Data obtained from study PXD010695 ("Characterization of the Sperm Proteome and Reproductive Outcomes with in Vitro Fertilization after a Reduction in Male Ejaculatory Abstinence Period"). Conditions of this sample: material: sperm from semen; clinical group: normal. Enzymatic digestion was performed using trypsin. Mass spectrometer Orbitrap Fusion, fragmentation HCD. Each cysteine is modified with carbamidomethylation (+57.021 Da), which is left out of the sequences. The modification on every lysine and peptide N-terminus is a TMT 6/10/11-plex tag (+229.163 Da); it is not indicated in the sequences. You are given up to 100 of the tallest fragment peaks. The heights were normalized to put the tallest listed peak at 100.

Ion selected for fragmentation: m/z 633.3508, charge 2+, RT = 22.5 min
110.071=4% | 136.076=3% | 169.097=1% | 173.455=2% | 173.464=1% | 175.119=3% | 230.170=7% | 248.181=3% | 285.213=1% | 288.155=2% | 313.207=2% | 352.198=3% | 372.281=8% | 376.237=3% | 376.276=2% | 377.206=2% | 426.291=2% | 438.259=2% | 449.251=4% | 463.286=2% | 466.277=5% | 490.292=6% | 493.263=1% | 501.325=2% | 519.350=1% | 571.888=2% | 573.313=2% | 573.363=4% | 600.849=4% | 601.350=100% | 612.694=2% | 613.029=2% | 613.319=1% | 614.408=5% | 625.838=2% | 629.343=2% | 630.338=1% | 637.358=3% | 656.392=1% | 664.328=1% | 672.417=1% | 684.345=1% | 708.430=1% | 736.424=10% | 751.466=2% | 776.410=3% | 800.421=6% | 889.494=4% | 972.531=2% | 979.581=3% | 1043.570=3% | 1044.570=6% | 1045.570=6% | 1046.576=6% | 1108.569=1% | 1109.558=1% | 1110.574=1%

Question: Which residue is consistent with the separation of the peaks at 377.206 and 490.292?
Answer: It works out to 113.086, which fits leucine or isoleucine (L/I) (residue mass 113.084).

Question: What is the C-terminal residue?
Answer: Arginine (R).

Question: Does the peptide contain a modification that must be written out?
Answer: Yes. Modification(s): oxidation on M1.

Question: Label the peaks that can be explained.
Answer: y1 (175.119); y4 (466.277); y5 (629.343); y6 (776.410); y7 (889.494); b1 (377.206); b2 (490.292); b3 (637.358); b4 (800.421); y3-NH3 (352.198); y4-NH3 (449.251); b2-CH4SO (426.291); b3-CH4SO (573.363); b4-CH4SO (736.424); p-CH4SO 2+ (601.350); imm(Y) (136.076); whole tag (230.170)

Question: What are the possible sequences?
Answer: M[Oxidation]IFYPPPR (prob. 99%)

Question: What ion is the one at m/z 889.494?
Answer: The ion y7 gives the peak at m/z 889.494; it corresponds to the last 7 residues (IFYPPPR), charge 1+.

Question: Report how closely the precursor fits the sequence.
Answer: Calc. m/z 633.3493, error +2.3 ppm.